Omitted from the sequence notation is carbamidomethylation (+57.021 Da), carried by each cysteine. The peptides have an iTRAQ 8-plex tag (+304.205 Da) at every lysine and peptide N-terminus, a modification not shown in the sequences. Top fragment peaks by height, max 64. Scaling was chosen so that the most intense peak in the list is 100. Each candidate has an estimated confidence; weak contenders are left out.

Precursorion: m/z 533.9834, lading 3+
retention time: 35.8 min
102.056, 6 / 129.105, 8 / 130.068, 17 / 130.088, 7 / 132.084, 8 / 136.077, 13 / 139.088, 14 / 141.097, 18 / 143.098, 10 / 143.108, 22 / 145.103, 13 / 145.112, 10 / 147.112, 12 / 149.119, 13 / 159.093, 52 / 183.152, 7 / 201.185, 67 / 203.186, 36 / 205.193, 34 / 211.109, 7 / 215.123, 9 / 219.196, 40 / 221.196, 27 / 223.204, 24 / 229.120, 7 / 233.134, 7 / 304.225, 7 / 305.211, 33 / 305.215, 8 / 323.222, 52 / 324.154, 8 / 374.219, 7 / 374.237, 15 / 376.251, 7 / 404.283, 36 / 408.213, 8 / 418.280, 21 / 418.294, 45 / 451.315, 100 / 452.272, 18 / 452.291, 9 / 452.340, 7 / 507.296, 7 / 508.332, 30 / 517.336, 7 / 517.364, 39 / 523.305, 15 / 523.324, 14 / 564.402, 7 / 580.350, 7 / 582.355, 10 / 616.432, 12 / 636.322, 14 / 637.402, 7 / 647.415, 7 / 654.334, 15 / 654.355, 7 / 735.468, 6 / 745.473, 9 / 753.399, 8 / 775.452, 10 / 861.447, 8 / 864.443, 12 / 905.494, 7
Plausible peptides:
- LVVECIMK [confident, 99%]
Molecular formula: C57[13C]14H126N16[15N]2O18S2
Monoisotopic mass: 1598.9349 Da
Matched intensity: 23%
Backbone bonds with an ion: 7 of 7
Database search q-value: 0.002
Species: Felis catus
Precursor neutral mass: 1598.928 Da
Residues whose order the peaks leave open: none
Annotation:
whole tag 305.211
b1 418.294
y1 451.315
b2 517.364
y2 582.355
b3 616.432
b4 745.473
b5 905.494

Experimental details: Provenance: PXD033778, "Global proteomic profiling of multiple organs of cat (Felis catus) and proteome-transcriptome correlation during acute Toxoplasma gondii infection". Origin (species): Felis catus. Conditions of this sample: time: 7 days post-infection. Protease: trypsin. The mass spectrometer used for acquisition was TripleTOF 5600.